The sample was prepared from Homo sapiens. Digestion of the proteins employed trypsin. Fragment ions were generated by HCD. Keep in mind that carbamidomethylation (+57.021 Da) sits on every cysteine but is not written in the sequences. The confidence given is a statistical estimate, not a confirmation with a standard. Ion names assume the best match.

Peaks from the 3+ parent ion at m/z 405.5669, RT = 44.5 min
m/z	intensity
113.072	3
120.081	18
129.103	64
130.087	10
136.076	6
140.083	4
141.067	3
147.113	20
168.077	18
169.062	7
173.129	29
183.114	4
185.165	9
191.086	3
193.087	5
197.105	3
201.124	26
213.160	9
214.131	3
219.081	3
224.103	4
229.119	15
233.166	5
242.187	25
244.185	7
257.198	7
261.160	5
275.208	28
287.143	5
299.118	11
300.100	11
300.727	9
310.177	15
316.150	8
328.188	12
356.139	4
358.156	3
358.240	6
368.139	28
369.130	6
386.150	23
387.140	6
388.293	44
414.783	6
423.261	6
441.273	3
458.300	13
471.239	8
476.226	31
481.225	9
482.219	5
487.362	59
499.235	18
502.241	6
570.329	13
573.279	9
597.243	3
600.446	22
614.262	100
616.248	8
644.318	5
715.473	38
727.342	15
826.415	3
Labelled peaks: 147.113 = y1 | 275.208 = y2 | 388.293 = y3 | 487.362 = y4 | 244.185 = y4 2+ | 600.446 = y5 | 300.727 = y5 2+ | 715.473 = y6 | 358.240 = y6 2+ | 414.783 = y7 2+ | 458.300 = y8 2+ | 169.062 = b2 | 300.100 = b3 | 129.103 = y1-H2O | 130.087 = y1-NH3 | 257.198 = y2-H2O | 141.067 = a2 | 316.150 = SLD internal | 328.188 = DIV internal | 441.273 = LDIV internal
Possible sequences: {"(-17.03)-QGMSLDIVLKK": "near certain, 99%"}
Formula: C54H95N13O16S; Monoisotopic mass: 1213.6740 Da; Bonds covered: 9 of 10; Source protein: PRKCA-binding protein (PICK1, Q9NRD5); Protein positions: 110-120; Residues whose order the peaks leave open: Q1-G2